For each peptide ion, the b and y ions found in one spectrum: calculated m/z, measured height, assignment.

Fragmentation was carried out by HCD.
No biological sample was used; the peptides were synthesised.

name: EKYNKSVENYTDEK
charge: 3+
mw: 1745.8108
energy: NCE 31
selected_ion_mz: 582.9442
mzs: [147.113, 258.145, 276.155, 328.150, 385.172, 391.182, 421.208, 449.693, 492.230, 628.301, 655.293, 663.346, 663.812, 736.339, 745.344, 750.378, 769.336, 849.446, 898.379, 978.489, 997.447, 1084.479, 1092.532]
intensities: [220, 460, 619, 60, 50, 310, 80, 30, 769, 40, 729, 120, 70, 70, 120, 130, 999, 130, 879, 120, 100, 220, 50]
ion: ["y1", "b2", "y2", "y5 2+", "y6 2+", "y3", "b3", "y7 2+", "y4", "b10 2+", "y5", "b5", "y11 2+", "b12 2+", "y12 2+", "b6", "y6", "b7", "y7", "b8", "y8", "y9", "b9"]

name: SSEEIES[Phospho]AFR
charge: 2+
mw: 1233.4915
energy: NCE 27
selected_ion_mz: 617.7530
mzs: [175.071, 175.119, 304.114, 322.187, 393.224, 401.678, 433.157, 560.223, 689.265, 802.349, 931.392, 1060.435]
intensities: [519, 390, 230, 230, 190, 130, 999, 390, 709, 929, 619, 310]
ion: ["b2", "y1", "b3", "y2", "y3", "y6 2+", "b4", "y4", "y5", "y6", "y7", "y8"]

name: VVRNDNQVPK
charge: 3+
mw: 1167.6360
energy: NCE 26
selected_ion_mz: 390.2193
mzs: [147.113, 199.144, 244.166, 292.661, 343.234, 463.246, 469.288, 485.757, 511.773, 535.291, 584.315, 585.336, 698.358, 826.417]
intensities: [350, 50, 999, 80, 120, 60, 150, 410, 110, 789, 70, 120, 80, 300]
ion: ["y1", "b2", "y2", "b5 2+", "y3", "b8 2+", "b4", "y8 2+", "b9 2+", "y9 2+", "b5", "y5", "b6", "b7"]

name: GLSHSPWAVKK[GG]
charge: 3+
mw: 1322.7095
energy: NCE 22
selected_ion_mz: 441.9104
mzs: [171.113, 244.663, 261.156, 280.182, 290.148, 383.188, 389.251, 395.204, 418.706, 465.264, 482.236, 488.319, 533.793, 559.356, 577.309, 579.289, 633.851, 745.436, 765.368, 836.405, 842.488, 935.473]
intensities: [307, 77, 154, 77, 77, 999, 307, 77, 538, 77, 231, 538, 77, 922, 692, 154, 922, 77, 231, 154, 77, 154]
ion: ["b2", "y3 2+", "y1", "y4 2+", "b6 2+", "b7 2+", "y2", "b4", "b8 2+", "y7 2+", "b5", "y3", "y8 2+", "y4", "y9 2+", "b6", "y10 2+", "y5", "b7", "b8", "y6", "b9"]